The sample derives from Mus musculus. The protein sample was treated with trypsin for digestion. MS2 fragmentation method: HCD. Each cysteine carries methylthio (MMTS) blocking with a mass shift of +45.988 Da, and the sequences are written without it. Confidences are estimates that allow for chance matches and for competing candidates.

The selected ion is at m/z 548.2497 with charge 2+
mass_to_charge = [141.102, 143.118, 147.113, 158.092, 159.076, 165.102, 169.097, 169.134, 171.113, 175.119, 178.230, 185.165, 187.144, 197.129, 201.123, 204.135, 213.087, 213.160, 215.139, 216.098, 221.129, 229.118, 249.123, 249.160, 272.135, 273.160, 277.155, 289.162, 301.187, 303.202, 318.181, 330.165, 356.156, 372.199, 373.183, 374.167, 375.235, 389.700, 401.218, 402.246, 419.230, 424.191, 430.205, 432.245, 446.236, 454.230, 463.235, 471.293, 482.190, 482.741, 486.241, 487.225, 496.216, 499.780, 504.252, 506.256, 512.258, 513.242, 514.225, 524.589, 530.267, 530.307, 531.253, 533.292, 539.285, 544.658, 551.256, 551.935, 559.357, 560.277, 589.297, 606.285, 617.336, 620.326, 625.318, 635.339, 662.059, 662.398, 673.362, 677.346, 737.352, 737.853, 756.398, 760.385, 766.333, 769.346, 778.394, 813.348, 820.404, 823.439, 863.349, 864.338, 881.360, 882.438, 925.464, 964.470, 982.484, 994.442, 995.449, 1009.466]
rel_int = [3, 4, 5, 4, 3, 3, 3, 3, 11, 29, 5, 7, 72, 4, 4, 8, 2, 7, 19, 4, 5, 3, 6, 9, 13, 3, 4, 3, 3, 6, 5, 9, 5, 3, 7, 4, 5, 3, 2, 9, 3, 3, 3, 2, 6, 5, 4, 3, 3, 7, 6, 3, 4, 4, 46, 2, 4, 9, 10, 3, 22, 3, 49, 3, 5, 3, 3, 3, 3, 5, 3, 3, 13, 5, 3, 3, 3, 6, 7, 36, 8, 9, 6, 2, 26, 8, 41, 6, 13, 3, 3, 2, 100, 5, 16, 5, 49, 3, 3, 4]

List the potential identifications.
TLDCSQGAVR - 99%

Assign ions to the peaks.
y_1-NH3 at 158.092, y_1 at 175.119, a_2 at 187.144, b_2-H2O at 197.129, b_2 at 215.139, b_3 at 330.165, y_4 at 402.246, y_5 at 530.307, y_6 at 617.336, y_7 at 766.333, y_8-H2O at 863.349, y_8-NH3 at 864.338, y_8 at 881.360, y_9 at 994.442, y_9 isotope at 995.449
Probably co-isolated: IGFTGSTEVGK, charge 2, m/z 548.29; its peaks: y_1 at 147.113, b_2 at 171.113, y_2 at 204.135, y_3 at 303.202, b_3 at 318.181, b_4 at 419.230, y_4 at 432.245, y_5 at 533.292, y_6 at 620.326, y_7 at 677.346, y_8 at 778.394, y_9 at 925.464, y_10 at 982.484